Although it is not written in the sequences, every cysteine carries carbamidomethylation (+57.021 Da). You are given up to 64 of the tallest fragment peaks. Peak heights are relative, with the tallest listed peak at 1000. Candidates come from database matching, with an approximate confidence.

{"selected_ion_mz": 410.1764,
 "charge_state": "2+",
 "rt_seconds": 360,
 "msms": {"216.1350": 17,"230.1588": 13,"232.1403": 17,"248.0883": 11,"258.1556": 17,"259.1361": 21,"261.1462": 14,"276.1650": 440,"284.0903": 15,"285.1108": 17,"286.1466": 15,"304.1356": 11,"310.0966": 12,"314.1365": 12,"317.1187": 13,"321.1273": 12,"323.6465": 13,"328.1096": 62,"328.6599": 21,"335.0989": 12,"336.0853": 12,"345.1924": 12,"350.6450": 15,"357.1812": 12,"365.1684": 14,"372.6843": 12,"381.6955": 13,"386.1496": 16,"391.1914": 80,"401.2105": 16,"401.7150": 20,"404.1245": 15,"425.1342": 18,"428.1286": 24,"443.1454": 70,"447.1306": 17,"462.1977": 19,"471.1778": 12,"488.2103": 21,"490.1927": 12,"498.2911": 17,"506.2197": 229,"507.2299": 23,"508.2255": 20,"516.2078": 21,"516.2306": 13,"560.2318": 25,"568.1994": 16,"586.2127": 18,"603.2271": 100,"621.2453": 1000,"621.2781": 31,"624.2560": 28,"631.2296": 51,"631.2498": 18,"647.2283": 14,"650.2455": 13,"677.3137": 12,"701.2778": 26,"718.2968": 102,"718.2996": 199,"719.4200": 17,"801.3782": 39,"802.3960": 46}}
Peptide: TPDDDTR, 0.99
PTMs: none
Formula: C31H50N10O16
Theoretical neutral mass: 818.3406 Da
Precursor error: -2.9 ppm
Explained intensity: 66%
Cleavages seen: 5 of 6
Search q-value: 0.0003
Source protein: Bifunctional protein PutA (putA, A0A0H3C5Q1)
Protein's organism: Caulobacter vibrioides
Precursor neutral mass: 818.338 Da
Order not shown by the fragments: T6-R7
Matched peaks:
| m/z | ion |
|---|---|
| 258.1556 | y2-H2O |
| 259.1361 | y2-NH3 |
| 276.1650 | y2 |
| 314.1365 | b3 |
| 350.6450 | y6-H2O++ |
| 391.1914 | y3 |
| 488.2103 | y4-H2O |
| 506.2197 | y4 |
| 603.2271 | y5-H2O |
| 621.2453 | y5 |
| 701.2778 | y6-NH3 |
| 718.2996 | y6 |

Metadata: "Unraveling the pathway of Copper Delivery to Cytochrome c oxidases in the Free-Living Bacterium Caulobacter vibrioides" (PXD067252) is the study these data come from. The specimen is from Caulobacter vibrioides NA1000. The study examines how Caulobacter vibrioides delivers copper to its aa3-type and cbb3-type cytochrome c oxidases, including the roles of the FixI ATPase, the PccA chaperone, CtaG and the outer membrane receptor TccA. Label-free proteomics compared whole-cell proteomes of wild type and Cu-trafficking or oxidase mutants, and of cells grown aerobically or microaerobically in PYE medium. Recorded for this sample: strain: NA1000; material: whole cells. Digestion protease: trypsin. Instrument for these spectra: timsTOF Pro.